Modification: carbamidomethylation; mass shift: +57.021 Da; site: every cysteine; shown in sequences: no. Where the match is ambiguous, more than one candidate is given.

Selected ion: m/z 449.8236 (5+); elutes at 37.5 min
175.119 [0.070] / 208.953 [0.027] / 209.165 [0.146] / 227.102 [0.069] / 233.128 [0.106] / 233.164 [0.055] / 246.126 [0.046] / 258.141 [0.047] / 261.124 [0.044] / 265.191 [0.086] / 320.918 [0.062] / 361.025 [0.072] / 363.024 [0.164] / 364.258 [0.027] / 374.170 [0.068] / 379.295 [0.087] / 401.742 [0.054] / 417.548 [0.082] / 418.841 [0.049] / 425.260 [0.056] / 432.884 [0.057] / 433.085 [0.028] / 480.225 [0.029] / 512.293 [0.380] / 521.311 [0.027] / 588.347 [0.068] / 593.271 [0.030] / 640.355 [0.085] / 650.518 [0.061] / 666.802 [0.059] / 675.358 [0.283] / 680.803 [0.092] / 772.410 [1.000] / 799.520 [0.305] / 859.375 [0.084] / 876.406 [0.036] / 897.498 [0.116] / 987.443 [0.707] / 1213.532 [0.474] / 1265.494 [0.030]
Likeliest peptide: AQQHQHEQPEFIPYSHLR, probability 99%
PTMs: none
Calculated monoisotopic mass: 2244.0824 Da
Error: -0.4 ppm
Share of listed intensity explained: 65%
Backbone bonds with an ion: 10 of 17
Precursor neutral mass: 2244.082 Da
Ions assigned:
175.119,y1
425.260,y3
512.293,y4
675.358,y5
772.410,y6
258.141,y6³⁺
593.271,b5
859.375,b7
987.443,b8
1213.532,b10
680.803,b11²⁺
227.102,internal-PE
233.128,internal-PY-CO
261.124,internal-PY
374.170,internal-PEF

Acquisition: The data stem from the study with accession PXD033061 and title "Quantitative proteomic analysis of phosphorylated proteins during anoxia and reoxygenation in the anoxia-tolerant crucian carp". The sample analysed here came from Carassius carassius. Sample details: material: brain; extract: phosphopeptides (TiO2 enrichment). For digestion, trypsin was used. MS used: Q Exactive.